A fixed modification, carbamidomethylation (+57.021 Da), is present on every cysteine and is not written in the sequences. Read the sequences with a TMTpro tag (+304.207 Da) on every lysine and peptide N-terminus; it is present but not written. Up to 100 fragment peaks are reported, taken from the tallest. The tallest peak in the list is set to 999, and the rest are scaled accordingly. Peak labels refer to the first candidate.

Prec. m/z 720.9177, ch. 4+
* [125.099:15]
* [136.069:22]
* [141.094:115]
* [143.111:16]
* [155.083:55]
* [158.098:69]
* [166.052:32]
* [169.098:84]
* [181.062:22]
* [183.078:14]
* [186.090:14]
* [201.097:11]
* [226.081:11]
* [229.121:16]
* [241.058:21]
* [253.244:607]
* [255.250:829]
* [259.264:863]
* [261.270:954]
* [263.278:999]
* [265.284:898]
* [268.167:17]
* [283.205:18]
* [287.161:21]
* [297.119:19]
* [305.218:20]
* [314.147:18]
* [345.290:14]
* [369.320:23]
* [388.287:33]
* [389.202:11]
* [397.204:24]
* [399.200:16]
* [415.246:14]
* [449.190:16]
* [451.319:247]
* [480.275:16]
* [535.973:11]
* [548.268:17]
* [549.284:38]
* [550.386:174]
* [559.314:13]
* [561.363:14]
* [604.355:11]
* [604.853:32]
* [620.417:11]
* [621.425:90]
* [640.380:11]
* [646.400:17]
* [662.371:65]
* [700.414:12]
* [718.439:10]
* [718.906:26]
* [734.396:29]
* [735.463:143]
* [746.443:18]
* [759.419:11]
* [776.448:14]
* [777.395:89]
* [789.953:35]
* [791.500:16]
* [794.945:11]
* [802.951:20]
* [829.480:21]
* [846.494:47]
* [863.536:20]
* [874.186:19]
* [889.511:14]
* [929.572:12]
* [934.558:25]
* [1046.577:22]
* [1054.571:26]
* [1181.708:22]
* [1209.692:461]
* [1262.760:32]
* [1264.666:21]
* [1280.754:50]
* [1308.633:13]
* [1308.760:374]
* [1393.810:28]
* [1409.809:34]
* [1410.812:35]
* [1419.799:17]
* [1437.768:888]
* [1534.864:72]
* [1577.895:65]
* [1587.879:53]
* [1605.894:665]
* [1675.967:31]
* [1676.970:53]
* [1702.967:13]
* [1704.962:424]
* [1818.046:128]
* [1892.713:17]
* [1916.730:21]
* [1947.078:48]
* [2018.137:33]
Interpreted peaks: 451.319 is y1, 550.386 is y2, 621.425 is y3, 735.463 is y4, 863.536 is y5, 934.558 is y6, 549.284 is b2, 662.371 is b3, 777.395 is b4, 1209.692 is b5, 1308.760 is b6, 1534.864 is b8, 1605.894 is b9, 1704.962 is b10, 1818.046 is b11, 1947.078 is b12, 2018.137 is b13, 718.439 is y4-NH3, 846.494 is y5-NH3, 1046.577 is y7-NH3, 1419.799 is b7-H2O, 759.419 is b8-NH3 2+, 1587.879 is b9-H2O, 794.945 is b9-NH3 2+, 1577.895 is a9, 1676.970 is a10, 268.167 is int PAV, 314.147 is int AQN, 397.204 is int VEPA, 776.448 is int DLDK
Hits:
- EDLDKVEPAVIEAQNAVK	near certain, 99%
Calculated mass: 2879.6426 Da | Matched intensity: 32% | Bonds covered: 15 of 17 | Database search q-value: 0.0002

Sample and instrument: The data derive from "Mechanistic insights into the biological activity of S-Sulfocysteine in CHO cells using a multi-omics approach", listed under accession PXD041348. The sample was obtained from Cricetulus griseus. The sample: run type: fraction series; strain: CHO-K1 GS; material: cells; extract: tryptic peptides, high pH reversed-phase fraction; fraction: fraction 2. The digest was prepared with trypsin. Instrument for these spectra: timsTOF Pro.